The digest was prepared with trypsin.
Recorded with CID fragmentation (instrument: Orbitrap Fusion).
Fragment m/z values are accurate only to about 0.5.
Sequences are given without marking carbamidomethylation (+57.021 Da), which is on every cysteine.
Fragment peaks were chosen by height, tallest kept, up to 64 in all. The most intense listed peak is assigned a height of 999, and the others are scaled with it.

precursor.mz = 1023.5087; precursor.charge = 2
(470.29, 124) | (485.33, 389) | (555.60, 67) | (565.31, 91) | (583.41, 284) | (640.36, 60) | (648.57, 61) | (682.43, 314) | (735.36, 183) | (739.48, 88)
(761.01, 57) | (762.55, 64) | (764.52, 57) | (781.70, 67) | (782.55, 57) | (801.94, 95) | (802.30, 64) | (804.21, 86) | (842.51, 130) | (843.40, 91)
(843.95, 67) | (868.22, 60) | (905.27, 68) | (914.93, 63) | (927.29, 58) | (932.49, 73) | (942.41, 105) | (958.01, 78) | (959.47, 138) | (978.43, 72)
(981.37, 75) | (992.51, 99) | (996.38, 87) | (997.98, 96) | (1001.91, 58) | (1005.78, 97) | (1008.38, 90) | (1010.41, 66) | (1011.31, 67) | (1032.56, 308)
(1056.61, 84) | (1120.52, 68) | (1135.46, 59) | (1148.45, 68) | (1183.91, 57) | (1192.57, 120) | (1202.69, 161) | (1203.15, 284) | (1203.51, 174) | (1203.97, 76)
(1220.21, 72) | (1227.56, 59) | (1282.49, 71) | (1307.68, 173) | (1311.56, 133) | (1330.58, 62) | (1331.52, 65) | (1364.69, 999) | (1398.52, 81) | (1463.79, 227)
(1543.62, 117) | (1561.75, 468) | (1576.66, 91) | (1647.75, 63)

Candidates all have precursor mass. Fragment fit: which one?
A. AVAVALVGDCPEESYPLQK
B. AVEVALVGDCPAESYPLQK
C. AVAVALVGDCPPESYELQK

AVEVALVGDCPAESYPLQK, candidate B.

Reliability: 99%
What each peak is: 485.33 [y4+], 648.57 [y5+], 735.36 [y6+], 1032.56 [y9+], 1192.57 [y10+], 1307.68 [y11+], 1364.69 [y12+], 1463.79 [y13+], 1576.66 [y14+], 1647.75 [y15+], 470.29 [b5+], 583.41 [b6+], 682.43 [b7+], 739.48 [b8+], 1311.56 [b13+], 1561.75 [b15+], 565.31 [b6-H2O+]